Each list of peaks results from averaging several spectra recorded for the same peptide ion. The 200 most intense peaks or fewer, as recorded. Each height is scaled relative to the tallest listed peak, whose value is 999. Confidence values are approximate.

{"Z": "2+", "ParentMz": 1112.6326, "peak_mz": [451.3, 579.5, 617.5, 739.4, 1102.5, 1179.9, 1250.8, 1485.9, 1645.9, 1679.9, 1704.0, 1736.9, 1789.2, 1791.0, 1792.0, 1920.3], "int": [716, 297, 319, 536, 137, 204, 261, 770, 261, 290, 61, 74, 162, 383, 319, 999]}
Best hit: [iTRAQ8plex]-LQAQTEAVNLLC[Carbamidomethyl]GAK[iTRAQ8plex] (prob. 0.90)
Formula: C82[13C]14H166N26[15N]2O29S
Calculated mass: 2223.2507 Da
Matched intensity: 50%
From protein: 26S proteasome non-ATPase regulatory subunit 4 homolog (RPN10, P55034)
Taxon: Arabidopsis thaliana
Residues whose order the peaks leave open: L1-A3, Q4-L11, G13-A14
Ion assignments: y1 = 451.3, y3 = 579.5, y4 = 739.4, b3 = 617.5, b11 = 1485.9, b12 = 1645.9

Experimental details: The sample was prepared from Arabidopsis thaliana. How were the ions fragmented? By CID. Expect fragment mass errors of up to 0.5 m/z.